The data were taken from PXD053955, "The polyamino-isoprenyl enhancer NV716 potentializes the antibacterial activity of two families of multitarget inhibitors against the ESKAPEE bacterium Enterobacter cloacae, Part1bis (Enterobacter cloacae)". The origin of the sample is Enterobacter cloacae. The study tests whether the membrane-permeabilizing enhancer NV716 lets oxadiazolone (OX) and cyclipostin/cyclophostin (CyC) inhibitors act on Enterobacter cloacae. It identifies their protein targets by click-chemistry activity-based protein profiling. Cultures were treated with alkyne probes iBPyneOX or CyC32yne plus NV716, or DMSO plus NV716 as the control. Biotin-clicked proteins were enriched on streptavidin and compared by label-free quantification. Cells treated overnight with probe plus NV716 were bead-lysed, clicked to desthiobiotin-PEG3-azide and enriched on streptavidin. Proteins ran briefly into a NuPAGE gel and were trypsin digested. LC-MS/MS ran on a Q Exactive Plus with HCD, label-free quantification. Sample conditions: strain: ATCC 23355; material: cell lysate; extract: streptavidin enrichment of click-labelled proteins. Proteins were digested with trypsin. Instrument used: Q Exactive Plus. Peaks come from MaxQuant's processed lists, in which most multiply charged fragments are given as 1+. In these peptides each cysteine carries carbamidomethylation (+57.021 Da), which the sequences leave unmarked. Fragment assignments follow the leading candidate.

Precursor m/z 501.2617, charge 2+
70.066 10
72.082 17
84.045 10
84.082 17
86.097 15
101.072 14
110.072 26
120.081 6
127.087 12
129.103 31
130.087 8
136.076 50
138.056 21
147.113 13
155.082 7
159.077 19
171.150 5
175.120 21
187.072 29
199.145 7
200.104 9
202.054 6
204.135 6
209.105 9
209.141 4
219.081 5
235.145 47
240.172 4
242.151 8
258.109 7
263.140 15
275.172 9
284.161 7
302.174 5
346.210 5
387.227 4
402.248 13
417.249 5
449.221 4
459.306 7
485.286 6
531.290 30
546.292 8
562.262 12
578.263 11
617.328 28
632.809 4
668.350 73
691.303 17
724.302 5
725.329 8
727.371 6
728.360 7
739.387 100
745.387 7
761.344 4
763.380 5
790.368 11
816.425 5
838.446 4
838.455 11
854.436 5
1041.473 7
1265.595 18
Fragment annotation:
m/z 175.120: y1 +R
m/z 402.248: y3 +LN
m/z 531.290: y4 +E
m/z 668.350: y5 +H
m/z 739.387: y6 +A
m/z 838.455: y7 +V
m/z 263.140: b2 +YV
m/z 235.145: a2
m/z 209.105: AH internal
m/z 72.082: V immonium
m/z 84.045: E-H2O immonium
m/z 86.097: L/I immonium
m/z 110.072: H immonium
m/z 136.076: Y immonium
Rank 1: YVAHELNR, high
Modifications: none | Error: -0.2 ppm | Intensity explained: 48% | Bonds covered: 6 of 7 | Taxon: Enterobacter cloacae | Residues the ladder does not order: L6-N7